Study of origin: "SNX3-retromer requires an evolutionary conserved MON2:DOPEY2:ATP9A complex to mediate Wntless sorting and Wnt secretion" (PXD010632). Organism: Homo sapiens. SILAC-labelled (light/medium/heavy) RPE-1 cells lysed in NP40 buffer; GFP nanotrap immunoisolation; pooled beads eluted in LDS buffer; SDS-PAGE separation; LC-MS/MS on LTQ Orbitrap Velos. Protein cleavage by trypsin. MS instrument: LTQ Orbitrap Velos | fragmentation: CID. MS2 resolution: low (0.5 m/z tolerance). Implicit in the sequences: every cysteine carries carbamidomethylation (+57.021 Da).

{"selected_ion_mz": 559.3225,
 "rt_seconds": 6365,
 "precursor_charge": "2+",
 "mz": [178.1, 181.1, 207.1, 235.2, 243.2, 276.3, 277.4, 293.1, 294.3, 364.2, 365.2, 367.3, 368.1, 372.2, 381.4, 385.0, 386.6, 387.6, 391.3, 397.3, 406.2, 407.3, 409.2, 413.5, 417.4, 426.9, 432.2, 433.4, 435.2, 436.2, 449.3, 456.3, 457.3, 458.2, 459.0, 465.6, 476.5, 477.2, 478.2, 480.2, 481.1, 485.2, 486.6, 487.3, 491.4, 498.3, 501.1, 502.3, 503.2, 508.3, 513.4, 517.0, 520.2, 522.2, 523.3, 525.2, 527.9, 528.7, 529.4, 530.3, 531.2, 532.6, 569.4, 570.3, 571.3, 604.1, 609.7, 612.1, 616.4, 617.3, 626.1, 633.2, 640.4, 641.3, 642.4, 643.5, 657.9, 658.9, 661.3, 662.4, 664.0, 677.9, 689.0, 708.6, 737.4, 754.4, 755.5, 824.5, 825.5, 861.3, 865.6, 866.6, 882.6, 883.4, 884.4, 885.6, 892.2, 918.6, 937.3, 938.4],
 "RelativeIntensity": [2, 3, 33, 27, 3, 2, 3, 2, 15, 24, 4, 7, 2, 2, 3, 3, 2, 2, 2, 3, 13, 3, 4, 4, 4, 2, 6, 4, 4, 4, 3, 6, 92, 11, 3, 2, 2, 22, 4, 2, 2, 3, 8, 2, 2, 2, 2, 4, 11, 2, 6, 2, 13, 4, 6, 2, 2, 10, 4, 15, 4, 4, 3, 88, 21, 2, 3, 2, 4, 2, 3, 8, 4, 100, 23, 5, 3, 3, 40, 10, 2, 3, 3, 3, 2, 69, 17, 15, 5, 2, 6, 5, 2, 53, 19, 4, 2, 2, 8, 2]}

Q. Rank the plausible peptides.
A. AYELALYLR[Label:13C(6)]
Certainty: 99%

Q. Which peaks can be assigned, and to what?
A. 181.1 y1+ | 294.3 y2+ | 457.3 y3+ | 570.3 y4+ | 641.3 y5+ | 754.4 y6+ | 883.4 y7+ | 235.2 b2+ | 364.2 b3+ | 477.2 b4+ | 661.3 b6+ | 824.5 b7+ | 937.3 b8+ | 737.4 y6-NH3+ | 530.3 b5-H2O+ | 207.1 a2+ | 520.2 a5+ | 365.2 b3+ M+1 | 458.2 y3+ M+1 | 478.2 b4+ M+1 | 531.2 b5-H2O+ M+1 | 571.3 y4+ M+1 | 642.4 y5+ M+1 | 662.4 b6+ M+1 | 755.5 y6+ M+1 | 825.5 b7+ M+1 | 884.4 y7+ M+1 | 938.4 b8+ M+1

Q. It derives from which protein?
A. Isoform IIb of Profilin-2 (PFN2, P35080-2), residues 128 to 136.

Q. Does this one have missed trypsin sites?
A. No site was missed.

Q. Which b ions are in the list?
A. b2, b3, b4, b6, b7 and b8.

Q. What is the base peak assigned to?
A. What appears at m/z 641.3 is y5+, namely the last 5 residues (ALYLR), charge 1+.